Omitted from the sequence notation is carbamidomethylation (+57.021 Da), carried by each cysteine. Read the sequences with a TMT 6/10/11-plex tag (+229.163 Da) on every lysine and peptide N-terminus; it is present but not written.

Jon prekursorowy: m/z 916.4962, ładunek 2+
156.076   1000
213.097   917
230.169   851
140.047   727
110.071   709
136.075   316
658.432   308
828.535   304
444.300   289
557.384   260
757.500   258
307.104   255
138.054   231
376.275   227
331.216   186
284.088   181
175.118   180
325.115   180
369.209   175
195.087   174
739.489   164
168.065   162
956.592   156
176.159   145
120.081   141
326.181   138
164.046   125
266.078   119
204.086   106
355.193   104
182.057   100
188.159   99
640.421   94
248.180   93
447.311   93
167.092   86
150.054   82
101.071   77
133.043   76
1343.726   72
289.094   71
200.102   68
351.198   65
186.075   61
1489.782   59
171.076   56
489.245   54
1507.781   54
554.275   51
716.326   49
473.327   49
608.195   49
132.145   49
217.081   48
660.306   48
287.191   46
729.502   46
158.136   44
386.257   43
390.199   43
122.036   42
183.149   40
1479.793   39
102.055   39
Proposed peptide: TLITVAQTDGNYLGH (prob. 99%)
Mods: only the fixed ones; Elemental formula: C78[13C]4H131N20[15N]O26; Calculated mass: 1830.9679 Da; Mass error: +5.4 ppm; Explained intensity: 59%; Bonds covered: 12 of 14; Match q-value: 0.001; From protein: SEC7 domain-containing protein (NEMVEDRAFT_v1g102625, A7S350); Organism: Nematostella vectensis; Specificity: one end was not made by the enzyme
Assignments: 101.071 [imm. Q] | 110.071 [imm. H] | 136.075 [imm. Y] | 156.076 [y1] | 195.087 [y2-H2O] | 200.102 [int. AQ] | 213.097 [y2] | 217.081 [int. TD] | 230.169 [tag ion] | 326.181 [y3] | 331.216 [b1] | 444.300 [b2] | 489.245 [y4] | 557.384 [b3] | 640.421 [b4-H2O] | 658.432 [b4] | 660.306 [y6] | 729.502 [a5] | 739.489 [b5-H2O] | 757.500 [b5] | 828.535 [b6] | 956.592 [b7] | 1343.726 [b11]

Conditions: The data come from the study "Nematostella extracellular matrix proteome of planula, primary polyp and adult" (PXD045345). The analysed material came from Nematostella vectensis. Sample details: material: decellularized mesoglea (extracellular matrix). enzyme=trypsin. Which instrument? Q Exactive.